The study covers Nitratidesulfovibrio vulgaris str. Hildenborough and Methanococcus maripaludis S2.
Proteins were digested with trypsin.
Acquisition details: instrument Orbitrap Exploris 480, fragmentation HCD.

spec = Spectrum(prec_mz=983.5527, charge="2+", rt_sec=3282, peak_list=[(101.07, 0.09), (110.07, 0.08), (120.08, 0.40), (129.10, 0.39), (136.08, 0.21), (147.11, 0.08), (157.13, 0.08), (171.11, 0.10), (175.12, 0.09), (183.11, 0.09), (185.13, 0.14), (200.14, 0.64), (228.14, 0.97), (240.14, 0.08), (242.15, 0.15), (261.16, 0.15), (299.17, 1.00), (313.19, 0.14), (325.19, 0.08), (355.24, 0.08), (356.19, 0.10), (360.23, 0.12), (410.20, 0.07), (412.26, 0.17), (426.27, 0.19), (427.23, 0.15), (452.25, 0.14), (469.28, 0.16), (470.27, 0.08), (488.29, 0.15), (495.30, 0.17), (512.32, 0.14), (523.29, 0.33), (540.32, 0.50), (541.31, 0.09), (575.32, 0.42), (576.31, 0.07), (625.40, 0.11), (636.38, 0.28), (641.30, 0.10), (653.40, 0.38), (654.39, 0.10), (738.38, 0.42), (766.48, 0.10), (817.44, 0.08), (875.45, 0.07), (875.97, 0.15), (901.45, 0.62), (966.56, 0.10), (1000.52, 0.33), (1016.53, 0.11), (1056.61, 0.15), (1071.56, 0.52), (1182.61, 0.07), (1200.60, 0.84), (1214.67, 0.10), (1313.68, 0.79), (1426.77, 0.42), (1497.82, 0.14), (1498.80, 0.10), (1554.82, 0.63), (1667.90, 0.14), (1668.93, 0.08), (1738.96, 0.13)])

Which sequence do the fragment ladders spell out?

The precursor at m/z 983.5527 with charge 2+ has a neutral mass of 1965.091 Da.

y ladder from the C-terminus, baseline water + proton = 19.018:
y1 147.11: +128.09 = K
y2 261.16: +114.05 = N
y3 360.23: +99.07 = V
y4 488.29: +128.06 = Q
y5 575.32: +87.03 = S
y6 738.38: +163.06 = Y
y7 901.45: +163.07 = Y
y8 1000.52: +99.07 = V
y9 1071.56: +71.04 = A
y10 1200.60: +129.04 = E
y11 1313.68: +113.08 = L/I
y12 1426.77: +113.09 = L/I
y13 1497.82: +71.05 = A
y14 1554.82: +57.00 = G
y15 1667.90: +113.08 = L/I
Difference between MH+ and the last y ion: 298.20 = an open gap

b ladder, starting at 1.007 for a proton, read from the N-terminus:
b2 228.14: +227.13 = a gap (could be A + R, or L/I + N, or Q + V, in either order)
b3 299.17: +71.03 = A
b4 412.26: +113.09 = L/I
b5 469.28: +57.02 = G
b6 540.32: +71.04 = A
b7 653.40: +113.08 = L/I
b8 766.48: +113.08 = L/I
b10 966.56: +200.08 = a gap (could be A + E, or C + P, in either order)

Result: [227.13]ALGALLEAVYYSQVNK, incomplete where a mass is shown. L is written for L/I.

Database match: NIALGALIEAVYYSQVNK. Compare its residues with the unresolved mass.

- NI: calculated 227.127, observed 227.13
Calculated mass 1965.057 Da; observed 1965.091 Da.

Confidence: probable
Explained peaks: imm(Q) at 101.07, y1-H2O at 129.10, imm(Y) at 136.08, y1 at 147.11, int. IA-CO at 157.13, int. LG at 171.11, int. IA at 185.13, a2 at 200.14, b2 at 228.14, int. ALG at 242.15, y2 at 261.16, b3 at 299.17, int. ALGA at 313.19, int. IALG at 355.24, y3 at 360.23, b4 at 412.26, b5-NH3 at 452.25, b5 at 469.28, y4 at 488.29, a6 at 512.32, b6-NH3 at 523.29, b6 at 540.32, y5 at 575.32, a7 at 625.40, b7-NH3 at 636.38, b7 at 653.40, y6 at 738.38, b8 at 766.48, y7 at 901.45, b10 at 966.56, y8 at 1000.52, y9 at 1071.56, y10 at 1200.60, y11 at 1313.68, y12 at 1426.77, y13 at 1497.82, y14 at 1554.82, y15 at 1667.90, y16 at 1738.96